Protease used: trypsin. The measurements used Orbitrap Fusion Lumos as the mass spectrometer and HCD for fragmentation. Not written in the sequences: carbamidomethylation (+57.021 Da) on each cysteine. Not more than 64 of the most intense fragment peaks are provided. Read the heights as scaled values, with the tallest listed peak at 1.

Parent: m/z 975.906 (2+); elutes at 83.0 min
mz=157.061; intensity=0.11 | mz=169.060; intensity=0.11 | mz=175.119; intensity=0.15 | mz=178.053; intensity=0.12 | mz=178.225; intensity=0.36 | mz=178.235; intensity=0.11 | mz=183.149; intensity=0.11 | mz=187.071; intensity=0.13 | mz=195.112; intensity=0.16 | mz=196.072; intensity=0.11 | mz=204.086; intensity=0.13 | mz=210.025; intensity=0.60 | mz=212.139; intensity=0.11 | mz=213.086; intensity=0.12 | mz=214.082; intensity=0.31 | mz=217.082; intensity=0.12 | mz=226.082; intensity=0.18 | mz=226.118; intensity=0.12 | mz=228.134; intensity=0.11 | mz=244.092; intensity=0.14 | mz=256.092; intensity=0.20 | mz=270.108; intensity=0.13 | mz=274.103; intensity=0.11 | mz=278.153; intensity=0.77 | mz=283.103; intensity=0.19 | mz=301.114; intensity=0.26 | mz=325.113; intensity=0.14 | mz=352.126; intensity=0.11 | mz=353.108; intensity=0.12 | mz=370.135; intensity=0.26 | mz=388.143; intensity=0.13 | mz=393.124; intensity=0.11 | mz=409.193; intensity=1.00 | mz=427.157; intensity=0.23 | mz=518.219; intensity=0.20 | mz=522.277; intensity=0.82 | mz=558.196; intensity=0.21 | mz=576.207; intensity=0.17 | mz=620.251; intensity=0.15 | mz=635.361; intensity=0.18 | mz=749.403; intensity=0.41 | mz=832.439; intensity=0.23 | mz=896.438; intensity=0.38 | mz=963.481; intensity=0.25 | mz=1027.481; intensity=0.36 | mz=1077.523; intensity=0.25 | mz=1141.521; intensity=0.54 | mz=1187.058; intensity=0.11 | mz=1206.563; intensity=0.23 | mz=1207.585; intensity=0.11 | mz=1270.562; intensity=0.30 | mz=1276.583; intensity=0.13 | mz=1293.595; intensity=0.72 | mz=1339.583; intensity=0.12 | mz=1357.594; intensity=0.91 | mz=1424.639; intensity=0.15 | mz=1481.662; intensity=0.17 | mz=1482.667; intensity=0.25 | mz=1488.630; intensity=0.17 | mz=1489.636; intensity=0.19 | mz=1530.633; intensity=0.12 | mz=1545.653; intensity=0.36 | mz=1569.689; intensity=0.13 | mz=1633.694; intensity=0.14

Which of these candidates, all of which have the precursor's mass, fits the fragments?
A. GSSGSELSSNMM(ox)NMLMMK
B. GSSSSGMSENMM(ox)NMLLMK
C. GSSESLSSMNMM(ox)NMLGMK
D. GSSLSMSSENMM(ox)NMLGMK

It's B: GSSSSGMSENMM(ox)NMLLMK. Matched fragment ions of the b and y series: 3 for A, 10 for B, 1 for C and 1 for D.

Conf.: 0.95
Peak labels: 278.153 [y2], 635.361 [y5], 749.403 [y6], 896.438 [y7], 1027.481 [y8], 1141.521 [y9], 1270.562 [y10], 1357.594 [y11], 1488.630 [y12], 1545.653 [y13], 832.439 [y7-CH4SO], 963.481 [y8-CH4SO], 1077.523 [y9-CH4SO], 1206.563 [y10-CH4SO], 1293.595 [y11-CH4SO], 1339.583 [y11-H2O], 1424.639 [y12-CH4SO], 1481.662 [y13-CH4SO], 214.082 [b3-H2O], 301.114 [b4-H2O], 388.143 [b5-H2O], 576.207 [b7-H2O], 393.124 [NMM(ox) internal], 1482.667 [y13-CH4SO M+1], 1489.636 [y12 M+1]